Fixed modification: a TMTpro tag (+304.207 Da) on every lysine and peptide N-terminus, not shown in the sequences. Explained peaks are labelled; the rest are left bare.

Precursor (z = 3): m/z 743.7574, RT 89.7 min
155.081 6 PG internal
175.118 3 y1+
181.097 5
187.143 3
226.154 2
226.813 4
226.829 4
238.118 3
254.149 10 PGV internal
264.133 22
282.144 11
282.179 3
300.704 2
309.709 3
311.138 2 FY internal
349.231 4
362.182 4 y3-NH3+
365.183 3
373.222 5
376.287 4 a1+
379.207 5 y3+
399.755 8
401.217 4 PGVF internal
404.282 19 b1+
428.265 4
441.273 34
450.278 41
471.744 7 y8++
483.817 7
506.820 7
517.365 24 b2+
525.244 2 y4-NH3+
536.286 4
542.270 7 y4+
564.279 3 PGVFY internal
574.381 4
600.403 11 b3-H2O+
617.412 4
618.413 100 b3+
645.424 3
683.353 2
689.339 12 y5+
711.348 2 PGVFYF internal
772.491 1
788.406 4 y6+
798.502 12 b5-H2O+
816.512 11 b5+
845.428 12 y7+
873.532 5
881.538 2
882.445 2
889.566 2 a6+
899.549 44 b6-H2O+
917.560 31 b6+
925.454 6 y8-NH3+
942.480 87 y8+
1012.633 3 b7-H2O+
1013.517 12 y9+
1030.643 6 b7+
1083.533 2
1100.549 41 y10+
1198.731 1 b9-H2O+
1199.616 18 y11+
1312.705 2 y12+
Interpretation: VITPTTIVSAPGVFYFGR
Confidence: 99%
Formula: C100[13C]7H166N22[15N]2O27 | Monoisotopic mass: 2228.2530 Da | Precursor mass error: -1.2 ppm | Matched intensity: 72% | Bonds covered: 15 of 17 | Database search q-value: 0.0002 | From protein: Penicillin-binding protein (Bd2460, Q6MKD9) | Location: 354-371 | Taxon: Bdellovibrio bacteriovorus | Precursor neutral mass: 2228.250 Da | Residues whose order the peaks leave open: P4-T5, F16-G17

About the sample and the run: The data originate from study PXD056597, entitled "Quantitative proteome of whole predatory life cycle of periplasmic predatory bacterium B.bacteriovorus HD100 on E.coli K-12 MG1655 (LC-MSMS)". Sample species: Bdellovibrio bacteriovorus HD100. The study measures the proteome of the predatory bacterium Bdellovibrio bacteriovorus HD100 across its whole predatory life cycle on Escherichia coli K-12 MG1655 prey, sampling from 15 min to 7 h after mixing, plus attack-phase predator and prey-only controls. Each biological replicate (five in total) was TMTpro 18-plex labelled with a pooled reference, then fractionated at high pH before LC-MS/MS. Recorded for this sample: strain: HD100 and K-12 MG1655; material: cell pellet; genotype: wild type; medium: Ca/HEPES buffer. Cleaved with trypsin. The mass spectrometer used for acquisition was Orbitrap Fusion Lumos.